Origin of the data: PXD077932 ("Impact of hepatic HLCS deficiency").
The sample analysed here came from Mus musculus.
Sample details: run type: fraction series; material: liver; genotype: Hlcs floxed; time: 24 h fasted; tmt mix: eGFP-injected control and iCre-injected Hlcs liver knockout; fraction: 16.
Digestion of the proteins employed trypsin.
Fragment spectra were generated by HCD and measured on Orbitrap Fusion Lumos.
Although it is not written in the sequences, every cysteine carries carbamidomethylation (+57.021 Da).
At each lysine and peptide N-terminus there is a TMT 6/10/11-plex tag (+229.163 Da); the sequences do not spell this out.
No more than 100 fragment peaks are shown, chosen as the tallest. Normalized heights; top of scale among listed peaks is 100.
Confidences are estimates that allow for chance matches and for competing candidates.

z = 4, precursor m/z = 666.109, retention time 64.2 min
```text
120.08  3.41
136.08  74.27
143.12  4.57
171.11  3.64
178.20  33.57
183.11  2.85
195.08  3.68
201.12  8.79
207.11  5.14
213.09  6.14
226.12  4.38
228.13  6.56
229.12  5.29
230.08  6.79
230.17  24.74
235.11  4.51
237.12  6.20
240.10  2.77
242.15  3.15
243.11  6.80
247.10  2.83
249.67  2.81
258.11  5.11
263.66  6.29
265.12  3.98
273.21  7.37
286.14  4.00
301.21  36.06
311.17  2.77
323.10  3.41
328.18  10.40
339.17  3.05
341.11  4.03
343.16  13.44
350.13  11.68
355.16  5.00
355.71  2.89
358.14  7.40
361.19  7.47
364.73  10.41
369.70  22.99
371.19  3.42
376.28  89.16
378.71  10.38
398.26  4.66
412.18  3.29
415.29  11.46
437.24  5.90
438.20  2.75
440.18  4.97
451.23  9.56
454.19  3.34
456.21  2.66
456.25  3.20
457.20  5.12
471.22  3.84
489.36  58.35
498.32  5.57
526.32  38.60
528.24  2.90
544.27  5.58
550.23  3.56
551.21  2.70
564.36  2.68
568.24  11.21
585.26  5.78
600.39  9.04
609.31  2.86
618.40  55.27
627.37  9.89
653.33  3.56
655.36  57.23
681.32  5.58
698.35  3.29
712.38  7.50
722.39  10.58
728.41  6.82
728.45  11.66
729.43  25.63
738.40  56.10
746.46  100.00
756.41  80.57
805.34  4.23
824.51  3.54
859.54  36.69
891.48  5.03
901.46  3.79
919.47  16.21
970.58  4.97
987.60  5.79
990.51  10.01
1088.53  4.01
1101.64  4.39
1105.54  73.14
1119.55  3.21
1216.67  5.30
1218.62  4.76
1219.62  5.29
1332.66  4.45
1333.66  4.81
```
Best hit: APQETYADIGGLDNQIQEIK (firm, 99%)
Molecular formula: C111[13C]8H191N27[15N]2O39
Theoretical neutral mass: 2660.4063 Da
Protein: 26S proteasome regulatory subunit 4 (Psmc1, P62192)
Location: 179-198
Taxon: Mus musculus
Peak assignments: 136.08 -> imm. Y; 143.12 -> internal-IG-CO; 171.11 -> internal-IG; 201.12 -> internal-DI-CO; 207.11 -> internal-YA-CO; 226.12 -> internal-PQ; 228.13 -> internal-IGG; 229.12 -> internal-DI; 230.08 -> internal-DN; 230.17 -> tag ion; 235.11 -> internal-YA; 237.12 -> internal-TY-CO; 240.10 -> internal-QE-H2O; 242.15 -> internal-QI; 243.11 -> internal-NQ; 258.11 -> internal-QE; 265.12 -> internal-TY; 273.21 -> a1; 286.14 -> internal-DIG; 301.21 -> b1; 343.16 -> internal-LDN; 350.13 -> internal-YAD; 355.16 -> internal-PQE; 358.14 -> internal-DNQ; 364.73 -> y4-H2O 2+; 371.19 -> internal-IQE; 376.28 -> y1; 398.26 -> b2; 456.21 -> internal-PQET; 471.22 -> internal-LDNQ; 489.36 -> y2; 498.32 -> a3; 526.32 -> b3; 600.39 -> y3-H2O; 618.40 -> y3; 627.37 -> a4; 655.36 -> b4; 728.41 -> a5; 728.45 -> y4-H2O; 729.43 -> y4-NH3; 738.40 -> b5-H2O; 746.46 -> y4; 756.41 -> b5; 859.54 -> y5; 891.48 -> a6; 901.46 -> b6-H2O; 919.47 -> b6; 970.58 -> y6-NH3; 987.60 -> y6; 990.51 -> b7; 1101.64 -> y7; 1105.54 -> b8; 1216.67 -> y8; 1218.62 -> b9; 1219.62 -> b9 iso1; 1332.66 -> b11; 1333.66 -> b11 iso1